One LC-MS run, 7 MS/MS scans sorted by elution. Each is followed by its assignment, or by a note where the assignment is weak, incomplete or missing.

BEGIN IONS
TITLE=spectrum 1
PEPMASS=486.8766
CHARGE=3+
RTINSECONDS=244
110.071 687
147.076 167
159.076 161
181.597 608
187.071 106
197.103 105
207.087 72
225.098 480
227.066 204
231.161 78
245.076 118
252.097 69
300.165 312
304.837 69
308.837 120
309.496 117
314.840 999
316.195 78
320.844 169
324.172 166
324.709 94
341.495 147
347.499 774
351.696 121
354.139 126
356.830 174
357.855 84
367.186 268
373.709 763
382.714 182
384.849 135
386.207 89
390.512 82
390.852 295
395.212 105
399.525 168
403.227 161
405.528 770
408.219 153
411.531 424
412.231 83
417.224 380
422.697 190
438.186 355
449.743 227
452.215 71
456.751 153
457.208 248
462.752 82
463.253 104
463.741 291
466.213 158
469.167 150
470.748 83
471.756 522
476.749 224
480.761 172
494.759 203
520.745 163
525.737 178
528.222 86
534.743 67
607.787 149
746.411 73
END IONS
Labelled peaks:
y2 +AG 147.08
b1^2+ +(+304.21)-R 231.16
b4^2+ +TS(+79.97)D 422.70
b5^2+ +S 466.21
b6^2+ +H 534.74
b3-H3PO4^2+ 316.20
b4-H3PO4 746.41
b4-H3PO4^2+ 373.71
b5-H3PO4^2+ 417.22
b5-H2O^2+ 457.21
b6-H2O^2+ 525.74
b8-H3PO4^2+ 607.79
int(SHE) 354.14
int(DSHE) 469.17
imm. H 110.07
Peptide candidates:
1. (+304.21)-RTS(+79.97)DSHEDAG 65%
2. (+304.21)-RT(+79.97)SDSHEDAG 35%
Measured neutral mass: 1457.608 Da

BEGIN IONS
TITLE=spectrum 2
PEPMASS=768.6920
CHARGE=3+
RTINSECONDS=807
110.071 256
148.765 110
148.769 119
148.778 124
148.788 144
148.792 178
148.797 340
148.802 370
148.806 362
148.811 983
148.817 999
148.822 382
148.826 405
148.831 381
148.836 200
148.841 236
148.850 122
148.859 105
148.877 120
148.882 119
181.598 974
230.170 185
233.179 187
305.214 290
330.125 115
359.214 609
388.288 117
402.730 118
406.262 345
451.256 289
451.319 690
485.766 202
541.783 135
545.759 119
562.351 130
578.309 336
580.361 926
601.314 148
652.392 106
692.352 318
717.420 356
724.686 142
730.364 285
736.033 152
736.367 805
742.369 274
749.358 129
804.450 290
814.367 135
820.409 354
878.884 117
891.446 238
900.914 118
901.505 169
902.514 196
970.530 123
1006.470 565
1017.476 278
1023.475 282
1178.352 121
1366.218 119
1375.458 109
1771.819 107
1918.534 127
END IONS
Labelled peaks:
y1 +K(+304.21) 451.32
y2 +E 580.36
y3 +H 717.42
y3^2+ 359.21
y4 +S 804.45
y4^2+ 402.73
y5 +P 901.51
y5^2+ 451.26
b1 +(+304.21)-T 406.26
b3 +GN(+0.98) 578.31
b4 +N 692.35
b5 +Q 820.41
b6 +A 891.45
b7 +D 1006.47
y2-H2O 562.35
y6-H2O 970.53
y6-H2O^2+ 485.77
y14-H3PO4^2+ 900.91
p-H3PO4^3+ 736.03
imm. H 110.07
tag ion 305.21
Peptide candidates:
1. (+304.21)-TGN(+0.98)NQADT(+79.97)ESPSHEK(+304.21) 55%
Measured neutral mass: 2303.054 Da

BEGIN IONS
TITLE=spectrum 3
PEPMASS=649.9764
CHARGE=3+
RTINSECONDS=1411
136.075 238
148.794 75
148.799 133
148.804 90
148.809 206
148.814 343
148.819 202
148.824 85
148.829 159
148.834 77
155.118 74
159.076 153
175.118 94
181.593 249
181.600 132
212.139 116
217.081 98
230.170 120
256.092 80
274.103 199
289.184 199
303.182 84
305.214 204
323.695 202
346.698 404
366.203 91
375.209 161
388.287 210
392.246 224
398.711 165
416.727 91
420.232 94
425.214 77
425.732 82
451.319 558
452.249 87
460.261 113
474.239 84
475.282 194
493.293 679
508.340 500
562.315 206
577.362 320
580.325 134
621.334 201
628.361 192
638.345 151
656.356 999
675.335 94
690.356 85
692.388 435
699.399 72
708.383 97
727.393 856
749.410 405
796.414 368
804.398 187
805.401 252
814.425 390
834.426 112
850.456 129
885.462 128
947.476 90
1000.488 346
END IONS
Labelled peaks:
y1 +K(+304.21) 451.32
y2 +G 508.34
y3 +S(+79.97) 675.34
b1 +(+304.21)-S 392.25
b2 +T 493.29
b3 +Y 656.36
b4 +A 727.39
b5 +S 814.43
b6 +A 885.46
b7 +D 1000.49
y3-H3PO4 577.36
y3-H3PO4^2+ 289.18
y4-H3PO4 692.39
y4-H3PO4^2+ 346.70
y5-H3PO4 749.41
y5-H3PO4^2+ 375.21
y6-H3PO4 850.46
y6-H3PO4^2+ 425.73
b2-H2O 475.28
b3-H2O 638.35
b5-H2O 796.41
a3 628.36
a4 699.40
int(AS) 159.08
int(DT) 217.08
int(SAD-H2O) 256.09
int(SAD) 274.10
imm. Y 136.08
tag ion 305.21
Peptide candidates:
1. (+304.21)-STYASADTGDS(+79.97)GK(+304.21) 99%
Modified residues: a TMTpro tag on the N-terminus, phosphorylation on S11 and a TMTpro tag on K13
Molecular formula: C66[13C]14H129N16[15N]4O33P
Measured neutral mass: 1946.907 Da
Specificity: one end was not made by the enzyme

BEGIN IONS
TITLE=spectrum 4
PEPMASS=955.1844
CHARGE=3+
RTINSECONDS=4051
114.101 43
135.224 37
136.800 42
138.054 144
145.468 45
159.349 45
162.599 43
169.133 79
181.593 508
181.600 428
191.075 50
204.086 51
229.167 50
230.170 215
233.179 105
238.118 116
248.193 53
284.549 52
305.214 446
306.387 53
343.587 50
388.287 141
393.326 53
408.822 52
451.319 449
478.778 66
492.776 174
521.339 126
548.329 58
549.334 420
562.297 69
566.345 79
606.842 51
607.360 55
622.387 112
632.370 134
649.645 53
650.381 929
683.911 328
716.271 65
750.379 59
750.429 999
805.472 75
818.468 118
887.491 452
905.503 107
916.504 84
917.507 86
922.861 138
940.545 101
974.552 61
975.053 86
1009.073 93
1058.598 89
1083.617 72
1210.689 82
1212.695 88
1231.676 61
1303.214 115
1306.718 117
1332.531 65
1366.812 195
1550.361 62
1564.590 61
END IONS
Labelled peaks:
y1 +K(+304.21) 451.32
y2 +D 566.35
y4 +PS 750.43
y7 +PSK(+304.21) 1366.81
y7^2+ 683.91
b2 +(+304.21)-PF 549.33
b3 +T 650.38
b5 +PA 818.47
y2-H2O 548.33
y13-H3PO4^2+ 974.55
y15-H3PO4^2+ 1058.60
b3-H2O 632.37
b6-H3PO4 887.49
b8-H3PO4 1083.62
a2 521.34
a3 622.39
int(PSK(+304.21)PSD) 916.50
tag ion 305.21
int(PSK(+304.21)PSD) isotope 917.51
y13-H3PO4^2+ isotope 975.05
Peptide candidates:
1. (+304.21)-PFTPAS(+79.97)PVQSTPSK(+304.21)PSDK(+304.21) 95%
Modified residues: a TMTpro tag on the N-terminus, phosphorylation on S6, a TMTpro tag on K14 and a TMTpro tag on K18
Molecular formula: C107[13C]21H207N24[15N]6O40P
Measured neutral mass: 2862.531 Da

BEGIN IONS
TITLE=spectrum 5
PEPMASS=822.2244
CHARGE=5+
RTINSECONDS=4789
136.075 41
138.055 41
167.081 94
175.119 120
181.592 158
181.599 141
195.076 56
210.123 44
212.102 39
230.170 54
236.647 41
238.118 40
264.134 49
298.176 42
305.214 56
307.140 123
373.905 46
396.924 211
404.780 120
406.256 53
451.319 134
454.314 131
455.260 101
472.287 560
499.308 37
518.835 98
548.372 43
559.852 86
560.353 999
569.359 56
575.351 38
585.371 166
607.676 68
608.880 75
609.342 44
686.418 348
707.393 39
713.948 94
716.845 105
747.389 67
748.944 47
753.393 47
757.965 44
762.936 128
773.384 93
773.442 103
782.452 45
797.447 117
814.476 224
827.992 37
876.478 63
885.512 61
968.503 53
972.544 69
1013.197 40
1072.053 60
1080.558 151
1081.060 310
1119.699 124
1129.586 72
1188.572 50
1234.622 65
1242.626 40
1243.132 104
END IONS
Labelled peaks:
y1 +R 175.12
y4 +PSL 472.29
y4^2+ 236.65
y5 +L 585.37
y6 +T 686.42
y7 +Q 814.48
y8 +A 885.51
y9 +S 972.54
y21^2+ 1080.56
b2^2+ +(+304.21)-AK(+304.21) 404.78
b3^2+ +V 454.31
b4^2+ +E 518.84
b5^2+ +T(+79.97) 609.34
b8^2+ +PPL 762.94
y4-NH3 455.26
y7-NH3 797.45
y21-NH3^2+ 1072.05
y25-H3PO4^2+ 1242.63
b5-H3PO4 1119.70
b5-H3PO4^2+ 560.35
b6-H3PO4^2+ 608.88
b8-H3PO4^2+ 713.95
b11-H3PO4^2+ 876.48
int(GPG) 212.10
int(PLS) 298.18
tag ion 305.21
y21^2+ isotope 1081.06
y25-H3PO4^2+ isotope 1243.13
Peptide candidates:
1. (+304.21)-AK(+304.21)VET(+79.97)PPLSAS(+79.97)PPQQRPPGPGTGDSAQTLPSLR as its M+1 isotope 70%
2. (+304.21)-AK(+304.21)VET(+79.97)PPLS(+79.97)ASPPQQRPPGPGTGDSAQTLPSLR as its M+1 isotope 15%
Measured neutral mass: 4106.086 Da (M+1 peak)

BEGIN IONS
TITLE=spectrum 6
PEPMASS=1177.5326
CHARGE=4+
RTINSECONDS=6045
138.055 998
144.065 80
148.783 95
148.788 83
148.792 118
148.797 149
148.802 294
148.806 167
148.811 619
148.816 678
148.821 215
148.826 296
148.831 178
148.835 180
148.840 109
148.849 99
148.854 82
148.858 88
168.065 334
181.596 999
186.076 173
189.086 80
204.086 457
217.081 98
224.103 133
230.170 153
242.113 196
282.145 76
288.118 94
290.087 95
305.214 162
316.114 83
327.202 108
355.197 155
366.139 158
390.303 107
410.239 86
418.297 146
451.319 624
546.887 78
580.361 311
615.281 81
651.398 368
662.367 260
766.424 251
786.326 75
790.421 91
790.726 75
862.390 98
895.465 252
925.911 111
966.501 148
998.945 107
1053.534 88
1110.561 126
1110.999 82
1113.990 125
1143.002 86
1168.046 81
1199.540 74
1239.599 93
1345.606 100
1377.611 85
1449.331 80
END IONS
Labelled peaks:
y1 +K(+304.21) 451.32
y2 +E 580.36
y3 +A 651.40
y4 +D 766.42
y5 +E 895.47
y6 +A 966.50
y7 +S 1053.53
y8 +G 1110.56
y9 +E 1239.60
b1 +(+304.21)-L 418.30
b3 +ED 662.37
b4 +Q 790.42
b11^2+ 862.39
b13-NH3^2+ 925.91
b14-H2O^2+ 998.95
b16-H2O^2+ 1113.99
b17-NH3^2+ 1143.00
b18-NH3^2+ 1199.54
a1 390.30
int(TEG) 288.12
int(EEG) 316.11
tag ion 305.21
Peptide candidates:
1. (+304.21)-LEDQM(+15.99)QEDREEGSFTEGLSEASLPS(+79.97)GLMEGSAEDAEK(+304.21) as its M+1 isotope 80%
Measured neutral mass: 4706.101 Da (M+1 peak)

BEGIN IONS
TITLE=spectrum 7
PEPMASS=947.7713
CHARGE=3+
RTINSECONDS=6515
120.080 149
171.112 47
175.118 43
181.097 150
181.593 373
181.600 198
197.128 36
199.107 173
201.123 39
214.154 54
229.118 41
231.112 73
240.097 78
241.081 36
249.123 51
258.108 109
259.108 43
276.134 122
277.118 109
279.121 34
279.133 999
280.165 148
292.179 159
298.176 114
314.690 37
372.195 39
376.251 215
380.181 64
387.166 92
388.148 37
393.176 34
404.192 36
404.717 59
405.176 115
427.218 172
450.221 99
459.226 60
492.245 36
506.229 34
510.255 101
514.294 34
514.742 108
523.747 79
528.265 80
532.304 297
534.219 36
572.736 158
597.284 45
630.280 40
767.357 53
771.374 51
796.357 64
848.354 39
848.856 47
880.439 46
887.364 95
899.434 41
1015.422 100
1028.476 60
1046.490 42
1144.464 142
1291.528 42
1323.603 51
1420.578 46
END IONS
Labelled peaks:
y2 +PY 279.13
y3 +T 380.18
b1 +(+304.21)-A 376.25
b3 +SS(+79.97) 630.28
b5 +PC(+57.02) 887.36
b6 +Q 1015.42
b7 +E 1144.46
b8 +F 1291.53
b9 +E 1420.58
b3-H3PO4 532.30
b7-H3PO4 1046.49
int(VPT-H2O) 280.17
int(VPT) 298.18
int(QEF-H2O) 387.17
int(QFQ) 404.19
int(QEF) 405.18
int(PTVE) 427.22
int(PTVET) 528.27
int(QEFE) 534.22
imm. F 120.08
Peptide candidates:
1. (+304.21)-ASS(+79.97)PC(+57.02)QEFEQFQIVPTVETPY 80%
2. (+304.21)-AS(+79.97)SPC(+57.02)QEFEQFQIVPTVETPY 10%
Measured neutral mass: 2840.292 Da

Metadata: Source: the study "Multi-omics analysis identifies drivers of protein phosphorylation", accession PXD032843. The origin of the sample is Mus musculus. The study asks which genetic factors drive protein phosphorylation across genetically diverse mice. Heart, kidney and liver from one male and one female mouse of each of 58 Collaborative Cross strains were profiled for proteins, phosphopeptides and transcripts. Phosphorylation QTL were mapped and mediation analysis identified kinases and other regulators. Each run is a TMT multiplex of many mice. Recorded for this sample: strain: Collaborative Cross strains (mixed in multiplex); material: heart; treatment: fasted 6 hours; extract: Fe-NTA phosphopeptide enrichment; multiplexed samples: male and female mice of 58 Collaborative Cross strains plus pooled reference. enzyme=trypsin. Peptides were fragmented with HCD.